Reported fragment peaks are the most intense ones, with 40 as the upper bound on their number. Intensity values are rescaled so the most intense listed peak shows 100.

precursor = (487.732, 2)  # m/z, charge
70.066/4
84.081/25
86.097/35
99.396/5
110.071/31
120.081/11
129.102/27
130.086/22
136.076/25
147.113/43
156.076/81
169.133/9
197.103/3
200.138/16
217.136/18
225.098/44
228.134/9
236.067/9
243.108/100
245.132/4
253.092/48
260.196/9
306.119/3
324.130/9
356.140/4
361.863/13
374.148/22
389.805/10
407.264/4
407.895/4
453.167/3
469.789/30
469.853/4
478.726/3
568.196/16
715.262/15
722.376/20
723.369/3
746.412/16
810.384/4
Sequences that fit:
  DHAEDFLK (very strong, 99%)
Molecular formula: C43H63N11O15; Share of listed intensity explained: 48%; Residues the ladder does not order: D1-H2
Peaks accounted for:
imm. K-NH3 84.081
imm. L/I 86.097
imm. H 110.071
imm. F 120.081
y1-H2O 129.102
y1-NH3 130.086
y1 147.113
a2 225.098
b2 253.092
y2 260.196
b3-H2O 306.119
b3 324.130
y3 407.264
b4 453.167
prec-H2O++ 478.726
b5 568.196
b6 715.262
y6 722.376

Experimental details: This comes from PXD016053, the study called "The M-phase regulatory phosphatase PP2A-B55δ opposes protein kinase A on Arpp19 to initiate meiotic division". The sample comes from Xenopus laevis. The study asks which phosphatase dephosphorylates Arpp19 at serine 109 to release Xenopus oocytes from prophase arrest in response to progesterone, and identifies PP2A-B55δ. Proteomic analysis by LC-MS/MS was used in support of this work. Proteins were digested with trypsin. Data acquired on Q Exactive Plus.